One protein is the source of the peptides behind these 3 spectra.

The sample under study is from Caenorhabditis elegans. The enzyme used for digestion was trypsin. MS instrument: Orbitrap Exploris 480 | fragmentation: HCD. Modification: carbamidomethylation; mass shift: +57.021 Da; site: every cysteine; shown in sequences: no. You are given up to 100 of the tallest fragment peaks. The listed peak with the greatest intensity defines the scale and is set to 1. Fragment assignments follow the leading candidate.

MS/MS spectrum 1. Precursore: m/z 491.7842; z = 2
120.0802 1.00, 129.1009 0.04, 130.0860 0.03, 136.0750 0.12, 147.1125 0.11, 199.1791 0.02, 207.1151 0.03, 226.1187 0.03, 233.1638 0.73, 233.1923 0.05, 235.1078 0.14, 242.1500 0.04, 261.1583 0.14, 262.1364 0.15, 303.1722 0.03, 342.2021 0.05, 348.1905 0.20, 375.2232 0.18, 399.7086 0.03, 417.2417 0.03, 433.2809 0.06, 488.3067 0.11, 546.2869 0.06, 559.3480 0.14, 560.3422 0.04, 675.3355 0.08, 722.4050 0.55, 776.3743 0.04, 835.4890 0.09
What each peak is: y1 at 147.1125 | y2 at 262.1364 | y3 at 375.2232 | y4 at 488.3067 | y5 at 559.3480 | y6 at 722.4050 | y7 at 835.4890 | b2 at 261.1583 | y1-H2O at 129.1009 | y1-NH3 at 130.0860 | a2 at 233.1638 | int(YA) at 235.1078 | int(IID) at 342.2021 | int(LYA) at 348.1905 | imm(F) at 120.0802 | imm(Y) at 136.0750
Sequence: FLYAIIDK
Reliability: 99%

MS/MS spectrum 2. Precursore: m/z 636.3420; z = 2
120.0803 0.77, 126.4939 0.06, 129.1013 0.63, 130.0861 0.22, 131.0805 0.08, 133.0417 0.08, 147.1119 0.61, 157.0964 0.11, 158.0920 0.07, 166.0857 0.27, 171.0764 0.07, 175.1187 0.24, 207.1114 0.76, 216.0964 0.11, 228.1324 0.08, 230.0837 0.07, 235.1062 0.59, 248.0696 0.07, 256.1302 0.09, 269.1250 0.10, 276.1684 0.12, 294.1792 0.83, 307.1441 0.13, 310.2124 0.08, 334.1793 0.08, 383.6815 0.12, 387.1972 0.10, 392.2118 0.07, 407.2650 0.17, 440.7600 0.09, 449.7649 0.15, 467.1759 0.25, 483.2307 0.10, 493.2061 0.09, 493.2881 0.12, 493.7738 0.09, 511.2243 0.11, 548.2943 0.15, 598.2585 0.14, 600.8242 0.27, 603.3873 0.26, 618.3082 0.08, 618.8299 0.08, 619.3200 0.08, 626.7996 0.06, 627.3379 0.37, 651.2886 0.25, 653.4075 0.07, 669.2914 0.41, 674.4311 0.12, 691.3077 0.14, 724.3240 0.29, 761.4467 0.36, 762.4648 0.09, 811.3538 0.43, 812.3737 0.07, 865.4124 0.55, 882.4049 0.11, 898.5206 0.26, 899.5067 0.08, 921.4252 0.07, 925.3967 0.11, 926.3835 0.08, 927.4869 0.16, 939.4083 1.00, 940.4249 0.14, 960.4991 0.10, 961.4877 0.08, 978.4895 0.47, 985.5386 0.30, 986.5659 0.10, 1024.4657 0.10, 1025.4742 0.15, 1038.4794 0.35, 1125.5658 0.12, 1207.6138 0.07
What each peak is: y1 at 147.1119 | y2 at 294.1792 | y3 at 407.2650 | y5 at 603.3873 | y6 at 674.4311 | y7 at 761.4467 | y8 at 898.5206 | y8²⁺ at 449.7649 | y9 at 985.5386 | y11²⁺ at 600.8242 | b5 at 511.2243 | b6 at 598.2585 | b7 at 669.2914 | b8²⁺ at 383.6815 | b9 at 865.4124 | b10 at 978.4895 | b11 at 1125.5658 | y1-H2O at 129.1013 | y1-NH3 at 130.0861 | y2-H2O at 276.1684 | y8-H2O²⁺ at 440.7600 | y10-H2O²⁺ at 548.2943 | b3-H2O at 269.1250 | b5-H2O at 493.2061 | b7-H2O at 651.2886 | b10-H2O at 960.4991 | b10-NH3 at 961.4877 | a2 at 131.0805 | a5 at 483.2307 | p-H2O²⁺ at 627.3379 | int(SQ) at 216.0964 | int(SAP) at 256.1302 | int(PVL) at 310.2124 | imm(F) at 120.0803
Sequence: ASQSHSAPVLFK
Reliability: 99%

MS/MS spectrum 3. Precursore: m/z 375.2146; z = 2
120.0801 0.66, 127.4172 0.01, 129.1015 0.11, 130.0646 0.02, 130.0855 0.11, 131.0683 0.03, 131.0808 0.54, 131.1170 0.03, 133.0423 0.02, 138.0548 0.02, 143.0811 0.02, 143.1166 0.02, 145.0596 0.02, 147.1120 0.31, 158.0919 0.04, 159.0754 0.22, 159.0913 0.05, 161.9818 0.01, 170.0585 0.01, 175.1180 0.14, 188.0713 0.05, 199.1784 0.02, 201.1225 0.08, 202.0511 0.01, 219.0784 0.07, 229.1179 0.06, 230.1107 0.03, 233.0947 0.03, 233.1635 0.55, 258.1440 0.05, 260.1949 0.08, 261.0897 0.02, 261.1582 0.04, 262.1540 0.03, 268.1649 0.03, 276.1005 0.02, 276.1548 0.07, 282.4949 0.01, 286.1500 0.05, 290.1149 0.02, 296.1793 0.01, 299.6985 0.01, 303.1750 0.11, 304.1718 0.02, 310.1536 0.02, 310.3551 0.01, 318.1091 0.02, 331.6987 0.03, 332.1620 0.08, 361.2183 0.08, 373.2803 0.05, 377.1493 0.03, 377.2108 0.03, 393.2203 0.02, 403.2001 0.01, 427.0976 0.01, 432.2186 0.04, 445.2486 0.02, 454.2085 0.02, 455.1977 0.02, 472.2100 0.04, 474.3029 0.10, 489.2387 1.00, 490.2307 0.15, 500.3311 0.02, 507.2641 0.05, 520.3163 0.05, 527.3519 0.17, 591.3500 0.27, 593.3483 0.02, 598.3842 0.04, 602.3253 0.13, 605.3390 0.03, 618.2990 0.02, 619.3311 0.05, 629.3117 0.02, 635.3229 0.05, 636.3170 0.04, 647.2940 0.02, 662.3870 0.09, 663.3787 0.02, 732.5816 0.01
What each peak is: y1 at 147.1120 | y2 at 260.1949 | y3 at 373.2803 | y4 at 520.3163 | y5 at 591.3500 | y5²⁺ at 296.1793 | y6 at 662.3870 | y6²⁺ at 331.6987 | b2 at 159.0754 | b3 at 230.1107 | b4 at 377.1493 | b5 at 490.2307 | y1-H2O at 129.1015 | y1-NH3 at 130.0855 | y5-CH4SO at 527.3519 | y6-CH4SO²⁺ at 299.6985 | a2 at 131.0808 | int(AAM[Oxidation]) at 290.1149 | int(AM[Oxidation]I) at 332.1620 | int(AAM[Oxidation]I) at 403.2001 | int(AM[Oxidation]II) at 445.2486
Sequence: SAAM[Oxidation]IIK
Reliability: 99%

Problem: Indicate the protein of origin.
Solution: Exportin-4 (CELE_Y69A2AR.16, Q95XI7).

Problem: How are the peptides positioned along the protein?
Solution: SAAMIIK (108-114), ASQSHSAPVLFK (797-808), FLYAIIDK (809-816).

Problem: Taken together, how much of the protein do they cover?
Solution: Residues covered: 27; residues in the protein: 1120; coverage: 2%.